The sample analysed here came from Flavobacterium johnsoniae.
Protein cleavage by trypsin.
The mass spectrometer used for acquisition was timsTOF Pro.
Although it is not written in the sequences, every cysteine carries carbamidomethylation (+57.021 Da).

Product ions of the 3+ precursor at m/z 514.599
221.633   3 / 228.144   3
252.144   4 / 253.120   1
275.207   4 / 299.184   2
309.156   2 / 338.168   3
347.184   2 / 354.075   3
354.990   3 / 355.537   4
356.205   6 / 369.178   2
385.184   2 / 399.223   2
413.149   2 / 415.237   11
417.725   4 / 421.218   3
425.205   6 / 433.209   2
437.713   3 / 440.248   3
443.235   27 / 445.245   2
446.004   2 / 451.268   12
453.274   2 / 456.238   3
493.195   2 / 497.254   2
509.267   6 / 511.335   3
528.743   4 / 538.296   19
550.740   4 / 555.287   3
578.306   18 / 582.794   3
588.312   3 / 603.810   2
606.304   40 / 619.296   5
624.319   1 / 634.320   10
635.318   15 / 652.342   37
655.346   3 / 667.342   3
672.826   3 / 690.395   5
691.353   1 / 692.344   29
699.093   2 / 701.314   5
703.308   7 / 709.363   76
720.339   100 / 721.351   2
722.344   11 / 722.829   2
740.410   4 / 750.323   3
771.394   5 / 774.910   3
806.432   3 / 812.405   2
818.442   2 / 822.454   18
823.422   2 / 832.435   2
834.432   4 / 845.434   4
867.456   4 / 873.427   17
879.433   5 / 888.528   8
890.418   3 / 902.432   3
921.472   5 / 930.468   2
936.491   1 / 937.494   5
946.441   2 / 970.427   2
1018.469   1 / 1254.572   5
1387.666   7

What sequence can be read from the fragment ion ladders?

Precursor m/z 514.599 at 3+ works out to 1540.775 Da neutral mass.

y series (read from the C-terminus; start 19.018, water plus a proton):
y? 451.268: +432.250 = a gap of unknown composition
y? 538.296: +87.028 = S
y? 652.342: +114.046 = N
y? 709.363: +57.021 = G
y? 822.454: +113.091 = L/I
y? 936.491: +114.037 = N
The whole peptide (MH+) lies 605.29 above the last y ion, matching a gap of unknown composition

b ladder from the N-terminus, baseline proton = 1.007:
b2 228.144: +227.137 = a gap that may be A + R, or L/I + N, or Q + V (this step gives no order)
b3 299.184: +71.040 = A
b4 356.205: +57.021 = G
b5 443.235: +87.030 = S
b6 606.304: +163.069 = Y
b7 720.339: +114.035 = N

Together the steps give (227.137 Da)AGSYNLGNS(432.250 Da), with each open stretch written as its mass. Any L could be I.

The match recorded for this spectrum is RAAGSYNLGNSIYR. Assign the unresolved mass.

The gap of 227.137 is RA, calculated 227.138.
The gap of 432.250 is IYR, calculated 432.249.
The whole peptide comes to 1540.775 Da, against 1540.775 measured.

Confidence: 99%
Peaks accounted for:
b7: 720.34
y6: 709.36
b6: 606.30
y5: 652.34
y6-NH3: 692.34
b5: 443.24
y4: 538.30
a6: 578.31
y7: 822.45
b9-NH3: 873.43
y5-NH3: 635.32
y3: 451.27
y5-H2O: 634.32
b7-NH3: 703.31
b4: 356.21
parent++: 771.39
b2: 228.14
b3: 299.18
y6-H2O: 691.35
y8: 936.49